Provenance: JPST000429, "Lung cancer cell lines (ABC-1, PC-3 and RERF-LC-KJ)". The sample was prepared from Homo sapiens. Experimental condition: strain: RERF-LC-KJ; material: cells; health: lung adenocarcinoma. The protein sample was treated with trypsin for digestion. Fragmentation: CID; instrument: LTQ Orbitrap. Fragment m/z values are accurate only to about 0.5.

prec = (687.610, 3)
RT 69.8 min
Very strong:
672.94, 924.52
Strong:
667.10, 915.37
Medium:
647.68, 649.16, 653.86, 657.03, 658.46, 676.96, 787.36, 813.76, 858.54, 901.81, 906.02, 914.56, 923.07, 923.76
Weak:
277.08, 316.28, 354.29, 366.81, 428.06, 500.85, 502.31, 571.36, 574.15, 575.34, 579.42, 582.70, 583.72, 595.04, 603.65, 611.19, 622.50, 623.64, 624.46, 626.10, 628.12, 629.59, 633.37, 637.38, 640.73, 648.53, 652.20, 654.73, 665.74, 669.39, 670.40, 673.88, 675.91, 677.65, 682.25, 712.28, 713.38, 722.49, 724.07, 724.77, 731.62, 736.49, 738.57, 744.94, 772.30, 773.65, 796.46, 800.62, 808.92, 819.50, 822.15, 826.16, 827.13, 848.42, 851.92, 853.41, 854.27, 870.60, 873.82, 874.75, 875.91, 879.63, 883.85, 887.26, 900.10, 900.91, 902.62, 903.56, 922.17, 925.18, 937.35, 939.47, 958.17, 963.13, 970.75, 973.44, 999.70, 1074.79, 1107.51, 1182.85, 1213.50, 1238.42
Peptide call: EEKDPGMGAMGGMGGGMGGGMF (prob. 90%)
Mods: none; Explained intensity: 8%; Order taken from the database: K3-D4, P5-M7, G8-A9, M10-G14, G15-G19, G20-F22
Ion assignments:
- b9, 915.37
- y20(2+), 901.81
- b7, 787.36
- y8, 713.38
- y3, 354.29
- b4, 502.31